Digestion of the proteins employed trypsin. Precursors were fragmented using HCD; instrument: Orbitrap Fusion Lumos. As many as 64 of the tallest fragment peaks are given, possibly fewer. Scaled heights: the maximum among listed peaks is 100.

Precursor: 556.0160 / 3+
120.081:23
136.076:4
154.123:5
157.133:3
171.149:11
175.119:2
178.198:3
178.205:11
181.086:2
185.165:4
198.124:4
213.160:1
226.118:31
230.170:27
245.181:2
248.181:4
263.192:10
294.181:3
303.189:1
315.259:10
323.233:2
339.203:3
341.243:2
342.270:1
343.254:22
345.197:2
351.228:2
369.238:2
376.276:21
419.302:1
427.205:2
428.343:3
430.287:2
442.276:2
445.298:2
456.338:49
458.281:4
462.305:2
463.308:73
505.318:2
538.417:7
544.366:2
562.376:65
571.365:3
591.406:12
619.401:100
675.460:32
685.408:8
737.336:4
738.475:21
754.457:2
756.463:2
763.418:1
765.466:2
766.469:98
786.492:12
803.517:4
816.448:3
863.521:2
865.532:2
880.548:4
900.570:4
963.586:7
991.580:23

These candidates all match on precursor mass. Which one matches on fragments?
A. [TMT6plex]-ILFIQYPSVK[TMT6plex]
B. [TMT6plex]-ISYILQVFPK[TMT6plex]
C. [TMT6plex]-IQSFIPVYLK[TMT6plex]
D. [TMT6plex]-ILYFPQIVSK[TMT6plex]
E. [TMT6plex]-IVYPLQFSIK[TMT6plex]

[TMT6plex]-ILYFPQIVSK[TMT6plex], listed as D. Matches among the b and y ions: 4 for A, 3 for B, 3 for C, 12 for D and 3 for E.

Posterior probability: 99%
Assignments: 120.081 -> immonium F | 136.076 -> immonium Y | 185.165 -> internal-IV-CO | 198.124 -> internal-PQ-CO | 213.160 -> internal-IV | 226.118 -> internal-PQ | 230.170 -> whole tag | 315.259 -> a1 | 339.203 -> internal-PQI | 343.254 -> b1 | 376.276 -> y1 | 428.343 -> a2 | 442.276 -> y6-NH3(2+) | 445.298 -> y2-H2O | 456.338 -> b2 | 463.308 -> y2 | 544.366 -> y3-H2O | 562.376 -> y3 | 591.406 -> a3 | 619.401 -> b3 | 675.460 -> y4 | 738.475 -> a4 | 766.469 -> b4 | 786.492 -> y5-NH3 | 803.517 -> y5 | 863.521 -> b5 | 900.570 -> y6 | 963.586 -> a6 | 991.580 -> b6
Looks chimeric with: [TMT6plex]-DIINMLFYHDR/3 at m/z 555.96, with 175.119 -> y1 | 427.205 -> y3 | 458.281 -> b2 | 571.365 -> b3 | 685.408 -> b4 | 737.336 -> y5 | 816.448 -> b5